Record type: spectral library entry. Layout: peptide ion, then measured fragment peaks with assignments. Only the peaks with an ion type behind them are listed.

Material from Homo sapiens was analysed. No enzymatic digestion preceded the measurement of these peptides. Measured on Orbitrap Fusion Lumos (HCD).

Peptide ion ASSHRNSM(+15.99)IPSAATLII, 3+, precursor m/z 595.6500
132.102	10	y1+
215.138	4	internal-TL
245.185	12	y2+
327.165	3	internal-PSAA
428.211	4	internal-PSAAT
500.736	7	b9++
549.256	3	b10++
583.773	4	b11-H2O++
592.777	6	b11++
619.291	9	b12-H2O++
628.295	26	b12++
654.803	3	b13-H2O++
663.814	43	b13++
705.332	100	b14-H2O++
714.337	44	b14++
761.873	24	b15-H2O++
770.880	14	b15++
887.379	3	b8+
936.461	4	b9-CH4SO+
972.466	4	a9+
1000.462	28	b9+
How sure: 0.99

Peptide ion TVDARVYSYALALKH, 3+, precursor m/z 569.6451
136.076	37	imm. Y
156.077	53	y1+
157.133	5	internal-AL-CO
173.128	100	a2+
185.128	4	internal-AL
201.123	22	b2+
223.107	3	internal-YS-CO
242.186	11	internal-LK
251.102	3	internal-YS
256.165	4	internal-ALA
284.171	13	y2+
291.191	9	y5++
313.223	3	internal-ALK
316.150	3	b3+
326.710	5	y6++
397.255	9	y3+
408.242	2	y7++
446.728	3	b8++
468.292	24	y4+
519.256	4	b9-H2O++
563.779	3	b10++
581.376	22	y5+
642.355	5	b6+
652.414	15	y6+
696.394	12	y12++
753.906	70	y13++
754.407	71	y13++ isotope
803.441	8	y14++
805.417	6	b7+
815.478	4	y7+
874.441	13	b8-H2O+
892.451	25	b8+
902.511	5	y8+
1027.513	3	a9+
1055.516	15	b9+
1098.554	3	a10+
1126.552	19	b10+
1310.671	3	b12+
How sure: 0.99

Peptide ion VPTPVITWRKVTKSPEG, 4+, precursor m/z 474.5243
169.133	28	a2+
171.113	51	internal-PT-CO
181.097	6	internal-PT-H2O
187.071	4	y2-H2O+
197.128	22	b2+
199.107	46	internal-PT
227.102	6	internal-PE
298.176	9	b3+
302.134	32	y3+
310.211	4	internal-PVI
367.233	4	a4+
389.166	13	y4+
395.228	15	b4+
449.756	14	y16++++
450.007	20	y16++++ isotope
494.296	15	b5+
501.290	3	y9++
517.261	3	y5+
533.306	83	y14+++
566.988	17	y15+++
594.329	18	y10++
599.339	8	y16+++
599.674	12	y16+++ isotope
618.308	7	y6+
635.846	4	y11-H2O++
644.854	57	y11++
692.390	5	y12-H2O++
692.890	5	y12-H2O++ isotope
701.395	56	y12++
750.930	24	y13++
790.450	7	y14-H2O++
790.951	8	y14-H2O++ isotope
799.456	100	y14++
849.980	11	y15++
How sure: 0.99

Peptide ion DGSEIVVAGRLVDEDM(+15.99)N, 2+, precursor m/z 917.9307
216.097	16	y2-CH4SO+
242.076	29	b3-H2O+
260.087	17	b3+
263.069	23	y2-NH3+
280.095	35	y2+
360.103	15	internal-DED
371.119	78	b4-H2O+
389.130	84	b4+
395.120	23	y3+
474.219	29	a5+
484.204	26	b5-H2O+
502.214	58	b5+
507.138	17	y4-NH3+
601.283	41	b6+
984.513	25	b10+
1000.472	24	y9-CH4SO+
1064.469	72	y9+
1071.504	40	y10-CH4SO+
1097.592	18	b11+
1118.478	21	y10-NH3+
1135.504	100	y10+
1168.669	33	a12+
1170.571	38	y11-CH4SO+
1196.665	81	b12+
1234.572	91	y11+
1269.643	46	y12-CH4SO+
1311.692	29	b13+
1312.687	35	b13+ isotope
1333.640	68	y12+
1440.739	32	b14+
1446.722	20	y13+
1555.762	21	b15+
1556.754	30	b15+ isotope
How sure: 0.99

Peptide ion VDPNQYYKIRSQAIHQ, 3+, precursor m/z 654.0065
110.071	4	imm. H
130.050	7	y1-NH3+
136.076	6	imm. Y
147.076	18	y1+
187.107	16	a2+
215.102	15	b2+
284.135	22	y2+
340.161	8	internal-PNQ
540.818	3	y9++
550.289	3	y13+++
550.625	4	y13+++ isotope
582.640	100	y14+++
620.982	11	y15+++
621.317	16	y15+++ isotope
622.349	8	y10++
703.880	15	y11++
759.397	6	y12-NH3++
759.898	6	y12-NH3++ isotope
767.909	16	y12++
768.410	17	y12++ isotope
816.422	6	y13-NH3++
824.931	23	y13++
839.441	4	y7+
864.943	6	y14-NH3++
873.457	43	y14++
907.469	3	b15++
930.970	5	y15++
931.472	7	y15++ isotope
How sure: 0.99